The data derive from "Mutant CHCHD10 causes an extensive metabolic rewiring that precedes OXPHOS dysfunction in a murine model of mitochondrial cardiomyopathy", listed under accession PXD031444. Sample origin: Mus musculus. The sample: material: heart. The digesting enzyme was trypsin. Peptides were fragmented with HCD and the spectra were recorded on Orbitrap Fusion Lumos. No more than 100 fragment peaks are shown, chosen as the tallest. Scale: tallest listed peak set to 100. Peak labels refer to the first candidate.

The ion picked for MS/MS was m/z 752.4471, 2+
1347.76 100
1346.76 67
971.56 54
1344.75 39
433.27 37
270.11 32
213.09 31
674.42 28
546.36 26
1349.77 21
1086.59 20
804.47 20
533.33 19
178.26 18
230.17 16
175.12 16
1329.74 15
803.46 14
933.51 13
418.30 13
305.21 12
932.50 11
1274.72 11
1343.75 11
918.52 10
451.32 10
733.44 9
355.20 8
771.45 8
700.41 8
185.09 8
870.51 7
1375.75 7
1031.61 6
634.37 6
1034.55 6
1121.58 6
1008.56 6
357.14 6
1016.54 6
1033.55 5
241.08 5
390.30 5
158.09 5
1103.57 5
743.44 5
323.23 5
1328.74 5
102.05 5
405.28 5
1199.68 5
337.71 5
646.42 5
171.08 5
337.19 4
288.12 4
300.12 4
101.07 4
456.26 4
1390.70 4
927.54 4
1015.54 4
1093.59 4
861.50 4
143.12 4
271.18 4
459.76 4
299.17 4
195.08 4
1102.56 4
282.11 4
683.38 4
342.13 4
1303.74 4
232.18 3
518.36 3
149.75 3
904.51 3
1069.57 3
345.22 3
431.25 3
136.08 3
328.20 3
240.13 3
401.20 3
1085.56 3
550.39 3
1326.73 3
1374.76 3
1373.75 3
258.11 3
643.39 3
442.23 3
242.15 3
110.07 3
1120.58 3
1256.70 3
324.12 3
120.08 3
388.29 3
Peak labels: 971.56: y10; 1086.59: y11; 533.33: b2; 175.12: y1; 418.30: b1; 305.21: tag ion; 918.52: b7; 733.44: b4; 771.45: y8; 700.41: y7; 870.51: y9; 1031.61: b8; 634.37: b3; 390.30: a1; 158.09: y1-NH3; 743.44: parent-H2O++; 101.07: immonium Q; 456.26: y4-NH3; 861.50: b6; 271.18: y2-NH3; 299.17: internal GLQ; 683.38: y7-NH3; 1069.57: y11-NH3; 345.22: y3; 328.20: y3-NH3; 643.39: y6
Likeliest peptide: [TMTpro]-LDTVAGGLQGLR, secure, 99%
Modifications: a TMTpro tag on the N-terminus; Elemental formula: C59[13C]7H115N17[15N]2O20; Monoisotopic mass: 1502.8741 Da; Precursor error: +3.7 ppm; Matched intensity: 24%; Backbone bonds with an ion: 10 of 11; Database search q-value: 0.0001; Protein's organism: Mus musculus; Residues the ladder does not order: G10-L11